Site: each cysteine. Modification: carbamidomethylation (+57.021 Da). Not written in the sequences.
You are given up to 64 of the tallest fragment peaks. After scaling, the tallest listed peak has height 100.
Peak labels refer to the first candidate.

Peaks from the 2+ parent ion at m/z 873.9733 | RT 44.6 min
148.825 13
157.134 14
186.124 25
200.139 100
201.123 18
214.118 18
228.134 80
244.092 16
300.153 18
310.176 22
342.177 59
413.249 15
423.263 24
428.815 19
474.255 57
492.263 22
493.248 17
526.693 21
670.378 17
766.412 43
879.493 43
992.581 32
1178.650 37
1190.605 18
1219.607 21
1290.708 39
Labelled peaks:
ion	m/z
y2 +YK	310.176
y3 +L	423.263
y6 +TNQ	766.412
y7 +L	879.493
y8 +L	992.581
y10 +DA	1178.650
b2 +NI	228.134
b3 +N	342.177
a2	200.139
internal NV-CO	186.124
internal NV	214.118
internal QD	244.092
internal DAL	300.153
Likeliest peptide: NINVQDALLTNQLYK (99%)
Chemical formula: C77H127N21O25; Share of listed intensity explained: 64%; Backbone bonds with an ion: 8 of 14; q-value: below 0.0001; Protein match: Transcription regulatory protein SNF2 (SNF2, P22082); Location: 573-587; Residues the ladder does not order: N1-I2, V4-Q5, D6-A7, T10-Q12, Y14-K15

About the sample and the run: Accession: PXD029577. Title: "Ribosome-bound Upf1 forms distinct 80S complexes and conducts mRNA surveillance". Sample origin: Saccharomyces cerevisiae. Experimental condition: method: Orbitrap Fusion Lumos, C-terminal FLAG tag dataset. Digestion enzyme: trypsin.